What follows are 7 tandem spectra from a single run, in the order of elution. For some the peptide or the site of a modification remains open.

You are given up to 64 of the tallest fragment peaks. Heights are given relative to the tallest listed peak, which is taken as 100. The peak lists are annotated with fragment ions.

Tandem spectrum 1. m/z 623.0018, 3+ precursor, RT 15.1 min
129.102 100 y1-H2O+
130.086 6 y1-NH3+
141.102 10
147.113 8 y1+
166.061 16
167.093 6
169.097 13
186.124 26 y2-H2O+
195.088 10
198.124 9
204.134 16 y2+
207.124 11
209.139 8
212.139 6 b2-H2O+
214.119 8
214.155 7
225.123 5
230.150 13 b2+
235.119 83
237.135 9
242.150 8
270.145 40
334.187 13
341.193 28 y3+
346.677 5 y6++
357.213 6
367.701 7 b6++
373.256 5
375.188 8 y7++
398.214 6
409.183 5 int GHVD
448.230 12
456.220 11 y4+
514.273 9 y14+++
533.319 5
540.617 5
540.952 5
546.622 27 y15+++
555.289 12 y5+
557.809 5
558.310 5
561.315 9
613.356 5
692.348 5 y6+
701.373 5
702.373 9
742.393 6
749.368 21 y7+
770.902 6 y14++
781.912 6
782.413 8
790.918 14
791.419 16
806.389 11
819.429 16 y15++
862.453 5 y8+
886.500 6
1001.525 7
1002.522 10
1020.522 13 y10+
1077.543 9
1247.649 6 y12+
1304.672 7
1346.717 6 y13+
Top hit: TKPH[Carbamidomethyl]VNIGTIGHVDHGK, probability 70%

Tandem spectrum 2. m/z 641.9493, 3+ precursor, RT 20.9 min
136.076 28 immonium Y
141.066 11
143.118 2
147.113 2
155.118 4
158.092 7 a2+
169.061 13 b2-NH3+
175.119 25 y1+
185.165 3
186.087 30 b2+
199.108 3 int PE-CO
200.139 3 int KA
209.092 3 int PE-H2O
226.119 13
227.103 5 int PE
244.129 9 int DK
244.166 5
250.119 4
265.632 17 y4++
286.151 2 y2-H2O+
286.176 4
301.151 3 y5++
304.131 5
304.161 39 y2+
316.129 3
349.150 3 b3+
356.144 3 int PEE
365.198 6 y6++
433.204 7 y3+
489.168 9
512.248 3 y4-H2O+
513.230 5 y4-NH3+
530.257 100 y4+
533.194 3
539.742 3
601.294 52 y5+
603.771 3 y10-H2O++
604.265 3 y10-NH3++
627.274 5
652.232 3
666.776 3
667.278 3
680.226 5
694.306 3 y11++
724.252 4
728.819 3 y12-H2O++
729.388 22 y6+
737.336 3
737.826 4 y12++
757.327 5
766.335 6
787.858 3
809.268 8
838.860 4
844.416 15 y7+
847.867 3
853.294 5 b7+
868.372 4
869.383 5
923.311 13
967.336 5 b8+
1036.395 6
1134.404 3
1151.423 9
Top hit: ANYTSYENIDKAPEER + an aluminium ion in place of three protons (+23.958 Da) (site open), probability 90%

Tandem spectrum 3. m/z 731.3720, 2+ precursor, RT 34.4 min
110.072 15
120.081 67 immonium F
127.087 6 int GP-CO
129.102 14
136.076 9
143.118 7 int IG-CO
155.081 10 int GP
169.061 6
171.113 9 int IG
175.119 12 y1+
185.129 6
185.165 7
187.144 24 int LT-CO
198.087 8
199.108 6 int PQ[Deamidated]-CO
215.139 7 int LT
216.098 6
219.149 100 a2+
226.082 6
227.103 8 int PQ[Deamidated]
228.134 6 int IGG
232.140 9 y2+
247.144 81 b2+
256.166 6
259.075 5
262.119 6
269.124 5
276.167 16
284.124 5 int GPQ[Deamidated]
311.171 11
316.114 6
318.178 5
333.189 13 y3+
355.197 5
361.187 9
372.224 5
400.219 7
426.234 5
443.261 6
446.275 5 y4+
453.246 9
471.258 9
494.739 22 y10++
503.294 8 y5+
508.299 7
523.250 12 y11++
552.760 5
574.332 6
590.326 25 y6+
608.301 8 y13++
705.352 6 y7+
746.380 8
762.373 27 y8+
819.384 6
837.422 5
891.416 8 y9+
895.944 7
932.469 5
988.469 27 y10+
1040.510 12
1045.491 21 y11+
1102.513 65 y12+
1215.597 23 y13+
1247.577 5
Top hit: FVIGGPQ[Deamidated]GDSGLTGR, probability 99%

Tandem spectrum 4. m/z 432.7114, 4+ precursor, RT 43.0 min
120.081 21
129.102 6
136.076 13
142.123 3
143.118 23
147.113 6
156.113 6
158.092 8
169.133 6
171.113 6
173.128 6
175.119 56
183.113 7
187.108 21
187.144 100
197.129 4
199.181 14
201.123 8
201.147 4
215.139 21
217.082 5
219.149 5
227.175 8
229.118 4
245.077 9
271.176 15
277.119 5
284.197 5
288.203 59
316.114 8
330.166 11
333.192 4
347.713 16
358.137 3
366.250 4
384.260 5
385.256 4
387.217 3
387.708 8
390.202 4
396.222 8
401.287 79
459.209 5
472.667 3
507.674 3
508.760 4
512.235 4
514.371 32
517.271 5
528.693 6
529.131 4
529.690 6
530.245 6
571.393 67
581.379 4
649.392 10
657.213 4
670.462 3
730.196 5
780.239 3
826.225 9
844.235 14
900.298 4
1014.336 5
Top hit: unknown

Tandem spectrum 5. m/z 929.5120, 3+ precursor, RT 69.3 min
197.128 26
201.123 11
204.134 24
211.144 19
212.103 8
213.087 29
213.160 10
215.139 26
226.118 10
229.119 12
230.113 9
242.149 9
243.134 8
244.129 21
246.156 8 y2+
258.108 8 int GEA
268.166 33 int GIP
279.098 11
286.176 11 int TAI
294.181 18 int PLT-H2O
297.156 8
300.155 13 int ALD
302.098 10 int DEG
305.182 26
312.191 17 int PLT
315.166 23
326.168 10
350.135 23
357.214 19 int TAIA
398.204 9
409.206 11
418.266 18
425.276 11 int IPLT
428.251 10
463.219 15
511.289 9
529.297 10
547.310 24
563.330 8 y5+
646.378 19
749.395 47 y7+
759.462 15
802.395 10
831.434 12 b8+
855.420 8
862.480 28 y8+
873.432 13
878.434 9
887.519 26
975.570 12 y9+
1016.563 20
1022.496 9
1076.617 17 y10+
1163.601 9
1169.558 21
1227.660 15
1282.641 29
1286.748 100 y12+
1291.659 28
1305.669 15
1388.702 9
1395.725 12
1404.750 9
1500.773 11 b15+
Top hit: GTGKW[Oxidation]TAIAALDEGIPLTLIGEAVFAR, probability 35%

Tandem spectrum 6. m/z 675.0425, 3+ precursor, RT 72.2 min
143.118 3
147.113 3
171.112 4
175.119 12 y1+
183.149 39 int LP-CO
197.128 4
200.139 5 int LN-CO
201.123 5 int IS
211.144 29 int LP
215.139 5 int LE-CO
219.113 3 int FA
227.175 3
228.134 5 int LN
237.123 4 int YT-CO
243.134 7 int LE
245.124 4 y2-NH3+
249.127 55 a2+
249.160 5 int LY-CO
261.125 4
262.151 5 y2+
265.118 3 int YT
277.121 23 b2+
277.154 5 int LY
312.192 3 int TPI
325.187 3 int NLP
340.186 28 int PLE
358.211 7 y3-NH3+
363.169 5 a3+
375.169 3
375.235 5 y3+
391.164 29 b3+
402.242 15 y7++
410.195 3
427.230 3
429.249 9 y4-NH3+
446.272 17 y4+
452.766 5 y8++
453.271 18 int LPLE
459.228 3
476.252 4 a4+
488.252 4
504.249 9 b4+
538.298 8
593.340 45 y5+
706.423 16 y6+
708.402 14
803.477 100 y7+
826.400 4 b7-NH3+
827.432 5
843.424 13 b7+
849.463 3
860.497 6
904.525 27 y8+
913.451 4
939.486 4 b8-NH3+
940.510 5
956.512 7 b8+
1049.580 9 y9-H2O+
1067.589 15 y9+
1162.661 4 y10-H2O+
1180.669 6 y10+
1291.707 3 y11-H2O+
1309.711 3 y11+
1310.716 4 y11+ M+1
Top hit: M[Dioxidation]LNLPLELYTPIFAISR, probability 85%

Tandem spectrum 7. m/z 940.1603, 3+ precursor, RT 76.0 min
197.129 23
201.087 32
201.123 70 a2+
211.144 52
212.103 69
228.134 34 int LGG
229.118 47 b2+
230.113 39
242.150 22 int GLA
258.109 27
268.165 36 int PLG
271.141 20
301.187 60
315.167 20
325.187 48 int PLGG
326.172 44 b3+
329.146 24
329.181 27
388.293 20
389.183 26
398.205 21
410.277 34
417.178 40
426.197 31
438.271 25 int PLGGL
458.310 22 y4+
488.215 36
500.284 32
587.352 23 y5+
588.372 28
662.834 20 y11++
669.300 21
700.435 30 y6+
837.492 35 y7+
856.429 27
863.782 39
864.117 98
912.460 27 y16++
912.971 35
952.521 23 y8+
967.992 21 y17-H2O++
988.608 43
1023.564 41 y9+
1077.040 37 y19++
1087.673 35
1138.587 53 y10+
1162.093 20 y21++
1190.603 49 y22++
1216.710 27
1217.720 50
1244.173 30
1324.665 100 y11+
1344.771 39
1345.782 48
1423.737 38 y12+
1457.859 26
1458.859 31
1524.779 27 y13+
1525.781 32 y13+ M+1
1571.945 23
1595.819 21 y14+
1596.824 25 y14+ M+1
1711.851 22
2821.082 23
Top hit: DLPLGGLAEQ[Deamidated]LDATVWDADHIEAVLR, probability 80% or DLPLGGLAEQLDATVWDADHIEAVLR selected as M+1, probability 10%
The 1 Da shift has two readings: isotope or deamidation.

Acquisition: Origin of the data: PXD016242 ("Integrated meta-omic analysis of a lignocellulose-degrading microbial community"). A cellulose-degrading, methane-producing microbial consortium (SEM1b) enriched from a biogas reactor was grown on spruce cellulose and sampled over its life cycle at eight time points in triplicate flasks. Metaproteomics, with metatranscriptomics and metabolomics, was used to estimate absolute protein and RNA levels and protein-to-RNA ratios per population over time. Conditions of this sample: organism: SEM1b microbial consortium (Ruminiclostridium thermocellum, Coprothermobacter proteolyticus, Methanothermobacter thermautotrophicus and others); material: cells from culture; medium: spruce cellulose medium; time: 23 h. Cleavage enzyme: trypsin. Peptides were fragmented with HCD and the spectra were recorded on Q Exactive.